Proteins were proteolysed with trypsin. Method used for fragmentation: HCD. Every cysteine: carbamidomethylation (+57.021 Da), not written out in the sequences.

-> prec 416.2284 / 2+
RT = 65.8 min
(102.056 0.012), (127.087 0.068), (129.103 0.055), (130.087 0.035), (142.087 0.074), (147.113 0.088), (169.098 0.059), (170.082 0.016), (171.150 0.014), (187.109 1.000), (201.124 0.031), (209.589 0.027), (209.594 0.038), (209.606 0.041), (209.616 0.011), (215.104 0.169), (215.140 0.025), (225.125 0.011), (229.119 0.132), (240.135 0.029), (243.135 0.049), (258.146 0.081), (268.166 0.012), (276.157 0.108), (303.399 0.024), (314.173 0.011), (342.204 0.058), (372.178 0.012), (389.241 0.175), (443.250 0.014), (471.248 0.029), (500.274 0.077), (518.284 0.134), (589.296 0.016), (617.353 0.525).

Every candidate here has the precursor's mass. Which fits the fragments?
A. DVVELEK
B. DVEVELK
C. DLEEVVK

Answer: A, DVVELEK.

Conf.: very high, 99%
Labelled peaks: 102.06 (imm. E) | 129.10 (y1-H2O) | 130.09 (y1-NH3) | 147.11 (y1) | 187.11 (a2) | 201.12 (int VE-CO) | 215.10 (b2) | 215.14 (int EL-CO) | 225.13 (int EL-H2O) | 229.12 (int VE) | 243.14 (int EL) | 258.15 (y2-H2O) | 276.16 (y2) | 314.17 (b3) | 342.20 (int VEL) | 372.18 (int ELE) | 389.24 (y3) | 471.25 (int VELE) | 500.27 (y4-H2O) | 518.28 (y4) | 617.35 (y5)